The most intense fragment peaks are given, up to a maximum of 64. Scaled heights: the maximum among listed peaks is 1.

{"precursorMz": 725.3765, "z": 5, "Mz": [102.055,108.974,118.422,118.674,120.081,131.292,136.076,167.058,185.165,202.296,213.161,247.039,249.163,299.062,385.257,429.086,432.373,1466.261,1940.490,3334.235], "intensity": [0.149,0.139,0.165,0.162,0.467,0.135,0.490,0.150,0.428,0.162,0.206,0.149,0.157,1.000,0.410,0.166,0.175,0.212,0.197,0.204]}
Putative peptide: VLFEKPTIQELALYLEENESKEEQTFEPIR
Posterior probability: 60%
Peak labels:
385.257,y3 +PIR
213.161,b2 +VL
185.165,a2
102.055,immonium E
120.081,immonium F
136.076,immonium Y

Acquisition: Taxon: Bacillus subtilis subsp. subtilis str. 168. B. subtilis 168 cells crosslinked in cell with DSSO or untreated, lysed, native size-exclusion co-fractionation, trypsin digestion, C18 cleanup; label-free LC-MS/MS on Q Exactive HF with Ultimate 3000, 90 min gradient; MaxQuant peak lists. The sample: strain: 168. The proteins underwent trypsin digestion.